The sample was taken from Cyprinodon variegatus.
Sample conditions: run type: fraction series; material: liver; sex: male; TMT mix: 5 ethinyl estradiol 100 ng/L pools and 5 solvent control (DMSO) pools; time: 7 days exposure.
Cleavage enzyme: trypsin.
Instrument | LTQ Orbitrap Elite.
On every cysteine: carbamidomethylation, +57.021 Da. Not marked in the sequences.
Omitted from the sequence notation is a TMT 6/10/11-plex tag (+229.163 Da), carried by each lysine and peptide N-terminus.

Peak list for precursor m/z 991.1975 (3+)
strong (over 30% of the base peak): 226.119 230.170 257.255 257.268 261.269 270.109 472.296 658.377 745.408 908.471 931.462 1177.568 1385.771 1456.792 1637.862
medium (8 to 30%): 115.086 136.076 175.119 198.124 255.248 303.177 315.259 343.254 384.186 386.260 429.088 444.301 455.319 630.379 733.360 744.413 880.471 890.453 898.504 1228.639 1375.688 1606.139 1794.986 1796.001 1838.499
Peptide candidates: {"IEWSYPGDPQIAPKPTGPFEQR": 0.99}
Calculated mass: 2970.5645 Da | Intensity explained: 63% | Cleavages seen: 11 of 21 | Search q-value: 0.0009
Fragment matches:
136.076,Imm-Y
175.119,y1
198.124,PQ-CO internal
226.119,PQ internal
230.170,whole tag
270.109,PGD internal
303.177,y2
315.259,a1
343.254,b1
444.301,a2
455.319,PK internal
472.296,b2
630.379,a3
658.377,b3
733.360,y6
745.408,b4
880.471,a5
890.453,b5-H2O
908.471,b5
931.462,y8
1177.568,b8
1385.771,y10
1794.986,y14
1796.001,y14 isotope